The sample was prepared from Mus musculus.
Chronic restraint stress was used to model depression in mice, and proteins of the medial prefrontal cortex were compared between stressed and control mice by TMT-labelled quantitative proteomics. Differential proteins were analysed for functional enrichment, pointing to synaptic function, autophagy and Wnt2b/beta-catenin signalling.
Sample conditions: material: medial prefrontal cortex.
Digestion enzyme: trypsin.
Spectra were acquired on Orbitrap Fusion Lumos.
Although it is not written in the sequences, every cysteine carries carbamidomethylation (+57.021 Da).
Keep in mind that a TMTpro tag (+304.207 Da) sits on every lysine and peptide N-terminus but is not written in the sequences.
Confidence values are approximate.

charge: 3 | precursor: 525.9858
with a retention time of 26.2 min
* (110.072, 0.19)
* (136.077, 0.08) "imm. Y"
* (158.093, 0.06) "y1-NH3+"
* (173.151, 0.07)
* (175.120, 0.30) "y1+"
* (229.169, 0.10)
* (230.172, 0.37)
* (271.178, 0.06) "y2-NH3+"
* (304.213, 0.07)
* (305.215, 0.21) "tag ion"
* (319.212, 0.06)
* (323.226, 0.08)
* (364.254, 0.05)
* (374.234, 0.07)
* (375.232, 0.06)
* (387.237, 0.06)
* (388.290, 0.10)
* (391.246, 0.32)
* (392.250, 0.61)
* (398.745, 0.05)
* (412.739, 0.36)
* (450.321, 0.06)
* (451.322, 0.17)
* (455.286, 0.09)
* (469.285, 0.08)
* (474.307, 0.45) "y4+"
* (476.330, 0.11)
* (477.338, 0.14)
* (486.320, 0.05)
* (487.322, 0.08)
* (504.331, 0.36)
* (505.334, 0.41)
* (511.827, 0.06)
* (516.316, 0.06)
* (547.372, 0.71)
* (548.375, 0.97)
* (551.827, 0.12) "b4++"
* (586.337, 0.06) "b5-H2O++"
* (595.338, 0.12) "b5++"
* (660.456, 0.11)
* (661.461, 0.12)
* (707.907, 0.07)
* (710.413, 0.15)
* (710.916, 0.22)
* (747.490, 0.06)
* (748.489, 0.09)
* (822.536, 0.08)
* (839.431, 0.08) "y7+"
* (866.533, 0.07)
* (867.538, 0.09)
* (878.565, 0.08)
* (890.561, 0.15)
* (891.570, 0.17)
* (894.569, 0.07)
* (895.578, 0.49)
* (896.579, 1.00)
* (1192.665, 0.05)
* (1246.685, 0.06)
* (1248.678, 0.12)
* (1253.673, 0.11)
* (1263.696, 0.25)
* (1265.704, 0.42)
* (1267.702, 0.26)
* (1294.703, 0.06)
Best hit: KSYDSVIR
How sure: 0.90
Chemical formula: C58[13C]14H120N14[15N]4O20
Share of listed intensity explained: 13%
Backbone bonds with an ion: 4 of 7
Protein's organism: Mus musculus
Residues whose order the peaks leave open: S2-D4, V6-I7